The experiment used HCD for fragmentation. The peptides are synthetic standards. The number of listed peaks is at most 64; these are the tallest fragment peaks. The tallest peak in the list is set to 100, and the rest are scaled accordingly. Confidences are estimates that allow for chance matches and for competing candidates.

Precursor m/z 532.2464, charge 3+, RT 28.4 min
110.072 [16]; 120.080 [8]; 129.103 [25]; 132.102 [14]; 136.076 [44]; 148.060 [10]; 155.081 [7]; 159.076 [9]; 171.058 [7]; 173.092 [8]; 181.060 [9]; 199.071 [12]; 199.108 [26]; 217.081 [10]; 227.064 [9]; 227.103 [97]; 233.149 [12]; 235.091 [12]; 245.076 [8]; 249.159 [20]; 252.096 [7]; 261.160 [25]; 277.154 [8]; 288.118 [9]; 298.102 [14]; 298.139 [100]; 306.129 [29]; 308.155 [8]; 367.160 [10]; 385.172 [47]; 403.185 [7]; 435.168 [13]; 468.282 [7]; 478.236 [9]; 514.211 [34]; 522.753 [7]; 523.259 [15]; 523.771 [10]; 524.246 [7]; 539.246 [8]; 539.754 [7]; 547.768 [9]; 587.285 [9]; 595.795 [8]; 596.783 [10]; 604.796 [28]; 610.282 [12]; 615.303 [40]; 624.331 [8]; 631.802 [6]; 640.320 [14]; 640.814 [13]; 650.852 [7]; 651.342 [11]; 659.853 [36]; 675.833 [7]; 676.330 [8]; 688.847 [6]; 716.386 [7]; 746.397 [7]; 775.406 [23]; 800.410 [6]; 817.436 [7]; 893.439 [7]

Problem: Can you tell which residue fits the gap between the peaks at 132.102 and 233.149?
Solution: That is a gap of 101.047, so it matches threonine (T) (residue mass 101.048).

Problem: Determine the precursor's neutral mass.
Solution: 1593.717 Da, where the mass equals 3 times (m/z − 1.00728).

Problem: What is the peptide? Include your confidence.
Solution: EDAANNYARGHYTI 0.99

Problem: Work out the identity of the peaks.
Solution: 110.072: imm(H), 132.102: y1, 136.076: imm(Y), 217.081: a2, 227.064: b2-H2O, 233.149: y2, 245.076: b2, 288.118: a3, 298.102: b3-H2O, 547.768: y9 2+, 595.795: y10-H2O 2+, 604.796: y10 2+, 631.802: y11-NH3 2+, 640.320: y11 2+, 675.833: y12 2+, 676.330: y12 2+ M+1, 746.397: y6, 800.410: y7-NH3, 817.436: y7

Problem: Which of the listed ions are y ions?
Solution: y1, y2, y6, y7, y9, y10, y11 and y12.